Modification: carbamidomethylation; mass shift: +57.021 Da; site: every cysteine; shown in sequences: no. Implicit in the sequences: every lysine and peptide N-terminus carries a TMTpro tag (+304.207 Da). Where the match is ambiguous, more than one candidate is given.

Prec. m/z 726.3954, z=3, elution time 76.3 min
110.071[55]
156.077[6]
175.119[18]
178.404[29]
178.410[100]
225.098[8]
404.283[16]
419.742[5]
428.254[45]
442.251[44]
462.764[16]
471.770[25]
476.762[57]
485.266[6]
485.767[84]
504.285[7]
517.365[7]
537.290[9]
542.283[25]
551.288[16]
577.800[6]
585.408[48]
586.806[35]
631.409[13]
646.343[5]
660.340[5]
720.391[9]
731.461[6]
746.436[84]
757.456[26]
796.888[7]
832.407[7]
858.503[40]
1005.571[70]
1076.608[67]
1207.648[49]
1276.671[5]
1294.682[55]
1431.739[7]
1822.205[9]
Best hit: VLNDHSMAFTGDALLIR
Match probability: 99%
Could also be: none
Formula: C90[13C]7H158N24[15N]2O28S | Matched intensity: 76% | Neutral mass: 2176.164 Da | Order taken from the database: G11-D12
Fragment ions:
mz,ion
110.071,imm. H
175.119,y1
225.098,int(HS)
404.283,b1
442.251,b5^2
476.762,b6-H2O^2
485.767,b6^2
517.365,b2
542.283,b7-H2O^2
551.288,b7^2
577.800,b8-H2O^2
585.408,y5
586.806,b8^2
631.409,b3
660.340,b9^2
720.391,p-H2O^3
746.436,b4
757.456,y7
796.888,b12^2
832.407,b13^2
858.503,y8
1005.571,y9
1076.608,y10
1207.648,y11
1276.671,y12-H2O
1294.682,y12
1431.739,y13

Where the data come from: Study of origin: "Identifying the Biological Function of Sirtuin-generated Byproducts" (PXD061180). The sample was taken from Homo sapiens. Sample details: strain: HCT116; material: cell lysate; extract: soluble fraction after 48-58 °C heat gradient; multiplexed treatments: water control, O-acetyl-ADP-ribose, ADP-ribose, nicotinamide, NAD, AMP (1 mM each). Digestion enzyme: trypsin. Acquired on Orbitrap Fusion Lumos with HCD.